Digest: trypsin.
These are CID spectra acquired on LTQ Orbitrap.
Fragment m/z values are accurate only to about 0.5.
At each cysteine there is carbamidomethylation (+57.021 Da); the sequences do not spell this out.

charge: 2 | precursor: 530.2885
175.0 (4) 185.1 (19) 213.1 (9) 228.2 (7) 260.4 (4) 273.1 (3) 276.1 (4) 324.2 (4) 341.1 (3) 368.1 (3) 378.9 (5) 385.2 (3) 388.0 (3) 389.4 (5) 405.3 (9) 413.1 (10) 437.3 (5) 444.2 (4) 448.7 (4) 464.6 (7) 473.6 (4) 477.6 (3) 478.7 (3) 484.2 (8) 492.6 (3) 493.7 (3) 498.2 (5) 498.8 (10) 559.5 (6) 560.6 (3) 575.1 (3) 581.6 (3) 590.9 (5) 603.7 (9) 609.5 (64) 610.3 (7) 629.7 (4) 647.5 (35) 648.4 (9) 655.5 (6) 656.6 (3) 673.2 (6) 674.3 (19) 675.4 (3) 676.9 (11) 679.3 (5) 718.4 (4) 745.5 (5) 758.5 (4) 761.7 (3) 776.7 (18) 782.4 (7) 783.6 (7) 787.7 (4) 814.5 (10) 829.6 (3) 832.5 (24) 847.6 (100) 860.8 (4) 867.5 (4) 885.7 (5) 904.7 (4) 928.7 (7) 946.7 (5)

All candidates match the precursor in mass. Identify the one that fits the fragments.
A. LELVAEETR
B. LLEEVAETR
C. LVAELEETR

C. For the b and y ions, the match counts are 7 for A, 8 for B and 13 for C.

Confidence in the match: 0.99
Matched peaks: 185.1 (a2); 213.1 (b2); 276.1 (y2); 405.3 (y3); 413.1 (b4); 647.5 (y5); 648.4 (y5 isotope); 655.5 (b6); 656.6 (b6 isotope); 758.5 (y6-H2O); 776.7 (y6); 847.6 (y7); 867.5 (b8-H2O); 885.7 (b8); 946.7 (y8)